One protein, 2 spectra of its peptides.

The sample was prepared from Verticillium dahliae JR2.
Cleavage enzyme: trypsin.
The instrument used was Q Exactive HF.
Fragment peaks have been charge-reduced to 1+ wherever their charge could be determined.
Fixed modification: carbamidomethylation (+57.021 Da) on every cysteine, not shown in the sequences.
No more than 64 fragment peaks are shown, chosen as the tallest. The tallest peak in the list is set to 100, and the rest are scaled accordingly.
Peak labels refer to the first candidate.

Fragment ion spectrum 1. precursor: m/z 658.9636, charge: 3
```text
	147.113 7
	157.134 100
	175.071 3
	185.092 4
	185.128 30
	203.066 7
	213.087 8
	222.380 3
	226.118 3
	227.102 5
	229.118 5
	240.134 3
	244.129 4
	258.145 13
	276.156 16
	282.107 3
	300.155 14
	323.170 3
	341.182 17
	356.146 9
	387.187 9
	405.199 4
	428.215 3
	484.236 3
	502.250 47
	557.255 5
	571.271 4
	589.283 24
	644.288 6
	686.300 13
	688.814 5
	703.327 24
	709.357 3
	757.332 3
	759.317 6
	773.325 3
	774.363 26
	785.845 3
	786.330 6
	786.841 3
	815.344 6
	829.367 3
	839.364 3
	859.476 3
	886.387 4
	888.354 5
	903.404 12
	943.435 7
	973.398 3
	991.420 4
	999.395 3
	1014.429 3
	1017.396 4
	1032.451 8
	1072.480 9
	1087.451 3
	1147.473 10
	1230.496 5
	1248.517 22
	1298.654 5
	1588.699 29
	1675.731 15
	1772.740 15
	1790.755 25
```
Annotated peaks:
y1 +K 147.113
y2 +E 276.156
y3 +E 405.199
y4 +P 502.250
y5 +S 589.283
y6 +N 703.327
y7 +A 774.363
y8 +E 903.404
y9 +E 1032.451
y10 +D 1147.473
y11 +T 1248.517
y12^2+ +K 688.814
y14 +PD 1588.699
y15 +S 1675.731
y16 +D 1790.755
b2 +AI 185.128
b3 +D 300.155
b4 +S 387.187
b5 +P 484.236
b9 943.435
b10 +E 1072.480
b15^2+ 785.845
y2-18 258.145
y5-18 571.271
y6-17 686.300
y7-17 757.332
y8-17 886.387
y9-18 1014.429
y15-18^2+ 829.367
y16-18 1772.740
b7-18 709.357
a2 157.134
int DS-28 175.071
int SP 185.092
int DS 203.066
int PD 213.087
int PE 227.102
int ID 229.118
int DK 244.129
int PDK 341.182
int PEE 356.146
int SPDK 428.215
int PDKTD 557.255
Match: AIDSPDKTDEEANSPEEK
How sure: almost certain
Alternatives: none in contention

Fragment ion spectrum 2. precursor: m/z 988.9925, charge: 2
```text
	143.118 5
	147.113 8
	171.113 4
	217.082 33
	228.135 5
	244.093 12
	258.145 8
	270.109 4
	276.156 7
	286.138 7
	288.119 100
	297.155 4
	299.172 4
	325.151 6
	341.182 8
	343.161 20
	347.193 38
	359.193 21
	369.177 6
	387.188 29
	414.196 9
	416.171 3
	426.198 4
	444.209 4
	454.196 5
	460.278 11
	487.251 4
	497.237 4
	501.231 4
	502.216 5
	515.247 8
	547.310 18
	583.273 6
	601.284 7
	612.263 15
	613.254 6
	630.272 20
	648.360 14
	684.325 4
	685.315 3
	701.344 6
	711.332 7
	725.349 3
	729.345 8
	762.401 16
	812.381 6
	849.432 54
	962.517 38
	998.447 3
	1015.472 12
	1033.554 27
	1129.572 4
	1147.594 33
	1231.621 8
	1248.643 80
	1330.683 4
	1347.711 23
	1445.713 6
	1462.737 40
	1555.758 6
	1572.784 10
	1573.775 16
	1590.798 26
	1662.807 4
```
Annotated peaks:
y1 +K 147.113
y2 +E 276.156
y3 +A 347.193
y4 +I 460.278
y5 +S 547.310
y6 +T 648.360
y7 +N 762.401
y8 +S 849.432
y9 +L 962.517
y10 +A 1033.554
y11 +N 1147.594
y12 +T 1248.643
y13 +V 1347.711
y14 +D 1462.737
y15 +Q 1590.798
b2 +TD 217.082
b3 +A 288.119
b4 +V 387.188
b5 +Q 515.247
b6 +D 630.272
b7 +V 729.345
b10 +TNA 1015.472
y2-18 258.145
y12-17 1231.621
y13-17 1330.683
y14-17 1445.713
y15-18 1572.784
y15-17 1573.775
b3-18 270.109
b4-18 369.177
b5-18 497.237
b6-18 612.263
b7-18 711.332
b8-18 812.381
b10-17 998.447
a4 359.193
a5 487.251
a7 701.344
int AV-28 143.118
int AV 171.113
int VQ 228.135
int QD 244.093
int DAV 286.138
int AVQ 299.172
int VQD 343.161
int DAVQ 414.196
int QDVT 444.209
Match: TDAVQDVTNALSNTSIAEK
How sure: almost certain
Alternatives: none in contention

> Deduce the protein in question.
RRM domain-containing protein (BJF96_g2511, A0A2J8FCL4).

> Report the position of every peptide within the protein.
TDAVQDVTNALSNTSIAEK (9-27), AIDSPDKTDEEANSPEEK (322-339).

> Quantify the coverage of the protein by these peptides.
Sequence coverage: 37/381 residues, 10%.